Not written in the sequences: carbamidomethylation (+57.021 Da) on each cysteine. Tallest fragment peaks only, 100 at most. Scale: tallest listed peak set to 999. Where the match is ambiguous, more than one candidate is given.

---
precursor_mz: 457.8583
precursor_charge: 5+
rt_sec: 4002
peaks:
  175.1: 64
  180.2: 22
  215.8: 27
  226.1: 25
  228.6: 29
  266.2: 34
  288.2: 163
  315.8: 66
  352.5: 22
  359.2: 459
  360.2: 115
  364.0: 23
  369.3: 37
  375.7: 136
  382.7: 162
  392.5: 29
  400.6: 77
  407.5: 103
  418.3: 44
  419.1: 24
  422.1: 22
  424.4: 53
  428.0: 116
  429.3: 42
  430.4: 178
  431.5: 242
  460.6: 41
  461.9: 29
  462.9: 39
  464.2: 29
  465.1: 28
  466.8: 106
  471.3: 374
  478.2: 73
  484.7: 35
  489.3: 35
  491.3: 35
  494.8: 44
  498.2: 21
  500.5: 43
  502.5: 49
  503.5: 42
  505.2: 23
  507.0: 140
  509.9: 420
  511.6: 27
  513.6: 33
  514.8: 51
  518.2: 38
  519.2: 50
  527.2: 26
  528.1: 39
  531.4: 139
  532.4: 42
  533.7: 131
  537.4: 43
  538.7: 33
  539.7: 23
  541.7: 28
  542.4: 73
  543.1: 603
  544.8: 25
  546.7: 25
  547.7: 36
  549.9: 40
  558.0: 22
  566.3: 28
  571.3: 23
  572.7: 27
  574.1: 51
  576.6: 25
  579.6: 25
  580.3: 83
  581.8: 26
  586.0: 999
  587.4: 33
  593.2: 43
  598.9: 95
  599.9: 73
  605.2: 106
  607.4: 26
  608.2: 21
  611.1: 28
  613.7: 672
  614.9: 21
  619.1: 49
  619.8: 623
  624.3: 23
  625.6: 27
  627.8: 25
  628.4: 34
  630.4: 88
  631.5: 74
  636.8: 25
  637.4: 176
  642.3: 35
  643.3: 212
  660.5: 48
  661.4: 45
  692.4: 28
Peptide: DKAIKRWNIRNMVETAAIR
Estimated confidence: very high
Molecular formula: C99H169N33O27S
Precursor error: -1.5 ppm
Matched intensity: 40%
Bond coverage: 7 of 18
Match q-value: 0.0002
Fragment matches: b14^3 at 586.0 | b13^3 at 543.1 | y3 at 359.2 | b12^3 at 509.9 | y6-17 or b16^3 at 643.3 | y4 at 430.4 | y11^2 at 637.4 | y2 at 288.2 | b8^2 at 507.0 | y5 at 531.4 | b4 or b10^3 at 428.0 | y3 M+1 at 360.2 | y5 M+1 at 532.4

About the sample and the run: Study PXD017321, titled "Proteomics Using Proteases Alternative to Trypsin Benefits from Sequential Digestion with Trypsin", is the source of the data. Sample organism: Schizosaccharomyces pombe OY26. For these measurements the instrument was LTQ Orbitrap Elite and fragmentation was done by CID. Low-resolution MS/MS; allow 0.5 m/z on fragment masses.